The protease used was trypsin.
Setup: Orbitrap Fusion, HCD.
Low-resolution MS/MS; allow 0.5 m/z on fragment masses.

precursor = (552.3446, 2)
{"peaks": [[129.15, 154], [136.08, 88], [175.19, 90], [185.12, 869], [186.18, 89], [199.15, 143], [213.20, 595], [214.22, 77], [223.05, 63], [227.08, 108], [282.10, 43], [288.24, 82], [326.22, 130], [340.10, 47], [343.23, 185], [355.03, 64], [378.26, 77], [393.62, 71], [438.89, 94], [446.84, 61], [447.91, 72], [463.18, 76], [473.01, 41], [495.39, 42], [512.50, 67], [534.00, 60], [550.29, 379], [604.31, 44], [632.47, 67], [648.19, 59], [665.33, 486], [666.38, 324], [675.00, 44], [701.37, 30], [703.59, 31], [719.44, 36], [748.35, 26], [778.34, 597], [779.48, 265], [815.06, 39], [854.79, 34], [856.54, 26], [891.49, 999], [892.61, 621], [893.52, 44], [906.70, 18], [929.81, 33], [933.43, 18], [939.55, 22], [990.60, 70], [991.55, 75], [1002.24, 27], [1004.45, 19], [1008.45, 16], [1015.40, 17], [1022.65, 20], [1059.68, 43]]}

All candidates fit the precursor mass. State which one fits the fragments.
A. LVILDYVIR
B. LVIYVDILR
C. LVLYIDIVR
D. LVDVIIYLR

A, which is LVILDYVIR. Matched b and y ions per candidate: 12 for A, 10 for B, 8 for C and 7 for D.

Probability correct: 99%
Peak annotations:
m/z 136.08: immonium Y
m/z 175.19: y1
m/z 185.12: a2
m/z 213.20: b2
m/z 288.24: y2
m/z 326.22: b3
m/z 550.29: y4
m/z 665.33: y5
m/z 778.34: y6
m/z 779.48: y6 iso1
m/z 891.49: y7
m/z 892.61: y7 iso1
m/z 990.60: y8